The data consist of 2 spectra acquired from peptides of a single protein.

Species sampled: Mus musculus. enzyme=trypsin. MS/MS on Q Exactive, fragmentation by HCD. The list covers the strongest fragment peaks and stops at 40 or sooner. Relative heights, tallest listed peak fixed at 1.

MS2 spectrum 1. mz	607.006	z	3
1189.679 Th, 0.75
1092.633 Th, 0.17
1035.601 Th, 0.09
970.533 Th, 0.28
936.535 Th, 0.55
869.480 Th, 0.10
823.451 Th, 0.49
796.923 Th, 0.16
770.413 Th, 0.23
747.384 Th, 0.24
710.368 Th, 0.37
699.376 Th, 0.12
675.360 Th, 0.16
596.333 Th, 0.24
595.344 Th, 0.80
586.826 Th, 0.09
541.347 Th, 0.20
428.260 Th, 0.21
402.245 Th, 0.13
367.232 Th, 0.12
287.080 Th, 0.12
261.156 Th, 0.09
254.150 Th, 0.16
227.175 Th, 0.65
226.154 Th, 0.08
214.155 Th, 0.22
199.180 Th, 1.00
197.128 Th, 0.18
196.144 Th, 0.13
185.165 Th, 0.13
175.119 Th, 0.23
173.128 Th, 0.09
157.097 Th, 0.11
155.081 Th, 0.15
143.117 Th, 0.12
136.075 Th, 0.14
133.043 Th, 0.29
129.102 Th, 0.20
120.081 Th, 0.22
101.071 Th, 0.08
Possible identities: {"LLVGSC[Carbamidomethyl]PGVIINH[Carbamidomethyl]QVR": "high"}
Fragment matches: a2 (199.180), y10(2+) (595.344), y10 (1189.679), b2 (227.175), y7 (936.535), y6 (823.451), y5 (710.368), Imm-C(cam) (133.043), y4 (596.333), y13(2+) (747.384), y1 (175.119), internal VG-28 (129.102), y9 (1092.633), internal PGV (254.150), y11(2+) (675.360), y14(2+) (796.923), internal PG (155.081), y3 (402.245), internal PGVI (367.232), internal VG (157.097), y8 (1035.601), y10-17(2+) (586.826), Imm-Q (101.071)

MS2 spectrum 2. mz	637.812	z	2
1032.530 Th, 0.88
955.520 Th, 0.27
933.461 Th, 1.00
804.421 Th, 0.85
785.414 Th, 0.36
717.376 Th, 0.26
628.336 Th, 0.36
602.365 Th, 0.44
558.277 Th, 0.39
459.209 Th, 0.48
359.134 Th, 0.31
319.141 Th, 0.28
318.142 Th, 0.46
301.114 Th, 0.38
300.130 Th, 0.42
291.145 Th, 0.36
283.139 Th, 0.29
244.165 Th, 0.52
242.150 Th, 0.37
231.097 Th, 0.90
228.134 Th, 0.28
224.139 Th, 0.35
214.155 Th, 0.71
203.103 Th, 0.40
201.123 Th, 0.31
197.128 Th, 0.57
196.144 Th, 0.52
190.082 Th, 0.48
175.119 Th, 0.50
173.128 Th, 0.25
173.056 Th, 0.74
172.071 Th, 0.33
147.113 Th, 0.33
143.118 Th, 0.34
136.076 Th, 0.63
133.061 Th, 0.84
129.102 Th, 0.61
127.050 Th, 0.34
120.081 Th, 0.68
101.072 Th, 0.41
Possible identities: {"TELDVVGGSVQGN": "very high"}
Fragment matches: b2 (231.097), y1 (133.061), y2-17 (173.056), y2 (190.082), b4 (459.209), y3 (318.142), y3-18 (300.130), Imm-Q (101.072), a2 (203.103), b5 (558.277), y3-17 (301.114), y2-18 (172.071)

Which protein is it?
Beta-1,4 N-acetylgalactosaminyltransferase 2 (B4galnt2, Q09199).

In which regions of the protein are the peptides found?
TELDVVGGSVQGN (365-377), LLVGSCPGVIINHQVR (452-467).

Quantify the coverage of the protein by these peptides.
A total of 29 of 510 residues (6%).